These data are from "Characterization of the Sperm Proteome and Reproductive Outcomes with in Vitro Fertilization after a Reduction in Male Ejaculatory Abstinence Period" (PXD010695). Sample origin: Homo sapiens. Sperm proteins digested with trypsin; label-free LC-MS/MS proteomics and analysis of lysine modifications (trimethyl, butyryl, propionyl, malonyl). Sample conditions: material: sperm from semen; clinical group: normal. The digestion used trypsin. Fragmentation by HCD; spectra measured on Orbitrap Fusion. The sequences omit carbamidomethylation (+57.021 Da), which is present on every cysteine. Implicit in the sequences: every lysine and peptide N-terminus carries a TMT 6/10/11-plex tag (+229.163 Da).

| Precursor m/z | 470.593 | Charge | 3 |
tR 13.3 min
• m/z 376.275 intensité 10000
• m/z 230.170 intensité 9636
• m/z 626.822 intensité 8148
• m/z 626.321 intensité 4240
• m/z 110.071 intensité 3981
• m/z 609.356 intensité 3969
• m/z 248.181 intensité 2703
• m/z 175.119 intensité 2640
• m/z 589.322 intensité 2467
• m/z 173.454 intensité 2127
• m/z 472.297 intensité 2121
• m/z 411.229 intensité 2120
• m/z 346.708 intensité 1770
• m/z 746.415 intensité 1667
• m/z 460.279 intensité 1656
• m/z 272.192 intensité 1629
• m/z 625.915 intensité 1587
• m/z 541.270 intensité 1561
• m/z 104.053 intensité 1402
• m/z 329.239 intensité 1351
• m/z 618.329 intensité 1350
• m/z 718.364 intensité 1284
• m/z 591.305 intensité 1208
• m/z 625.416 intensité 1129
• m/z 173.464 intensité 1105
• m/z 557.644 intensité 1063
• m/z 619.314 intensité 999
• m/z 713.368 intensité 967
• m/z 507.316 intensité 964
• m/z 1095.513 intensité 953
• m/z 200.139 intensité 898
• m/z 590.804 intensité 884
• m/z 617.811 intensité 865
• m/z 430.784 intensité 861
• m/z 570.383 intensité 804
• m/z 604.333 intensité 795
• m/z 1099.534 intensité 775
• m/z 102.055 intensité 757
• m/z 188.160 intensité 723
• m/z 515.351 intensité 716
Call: VMEECKR (prob. 98%)
Chemical formula: C53[13C]8H106N14[15N]2O17S2
Cleavages seen: 5 of 6
Precursor neutral mass: 1408.757 Da
Peak identities: imm E 102.055, imm M 104.053, y1+ 175.119, intact tag 230.170, b1+ 329.239, y3++ 346.708, y4++ 411.229, b2+ 460.279, y2-NH3+ 515.351, y6++ 541.270, b3+ 589.322, b6++ 618.329, b4+ 718.364